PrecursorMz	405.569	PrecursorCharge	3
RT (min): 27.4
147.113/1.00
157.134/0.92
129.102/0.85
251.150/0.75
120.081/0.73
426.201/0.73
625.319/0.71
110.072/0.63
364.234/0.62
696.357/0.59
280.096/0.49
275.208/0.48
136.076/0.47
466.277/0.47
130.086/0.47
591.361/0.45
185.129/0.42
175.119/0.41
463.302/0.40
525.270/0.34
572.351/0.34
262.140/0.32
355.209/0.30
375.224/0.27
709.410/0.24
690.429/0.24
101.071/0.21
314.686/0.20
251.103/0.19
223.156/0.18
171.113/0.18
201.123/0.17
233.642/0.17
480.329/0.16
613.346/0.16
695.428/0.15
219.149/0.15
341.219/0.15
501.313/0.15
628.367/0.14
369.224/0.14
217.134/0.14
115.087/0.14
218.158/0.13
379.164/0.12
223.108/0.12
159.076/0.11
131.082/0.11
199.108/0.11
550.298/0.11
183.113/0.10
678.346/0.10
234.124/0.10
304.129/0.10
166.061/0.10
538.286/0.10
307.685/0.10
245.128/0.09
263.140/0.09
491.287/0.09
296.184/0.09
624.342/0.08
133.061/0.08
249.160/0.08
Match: LHIVQVVC(triox)KK, 90%
Mods: trioxidation on C8 | Calculated mass: 1213.6853 Da | Explained intensity: 43% | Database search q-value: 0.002 | From protein: Chloride intracellular channel protein 1 (Clic1, Q9Z1Q5) | Order taken from the database: L1-H2
Fragment ions:
| m/z | ion |
|---|---|
| 147.113 | y1 |
| 129.102 | y1-18 |
| 251.150 | b2 |
| 426.201 | y3 |
| 110.072 | H immonium |
| 364.234 | b3 |
| 275.208 | y2 |
| 130.086 | y1-17 |
| 591.361 | b5 |
| 463.302 | b4 |
| 525.270 | y4 |
| 690.429 | b6 |
| 101.071 | Q immonium |
| 223.156 | a2 |
| 341.219 | int(IVQ) |
| 379.164 | int(VC(triox)K) |
| 263.140 | y4^2+ |
| 296.184 | b5^2+ |
| 624.342 | y5 |

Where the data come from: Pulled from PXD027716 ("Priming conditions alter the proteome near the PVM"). The sample was prepared from Mus musculus. Conditions of this sample: strain: T. gondii ME49 expressing GFP and luciferase; material: bone marrow-derived dendritic cells; treatment: Toxoplasma gondii infection; time: 2 h post-infection. The protease used was trypsin. For these measurements the instrument was Q Exactive HF and fragmentation was done by HCD.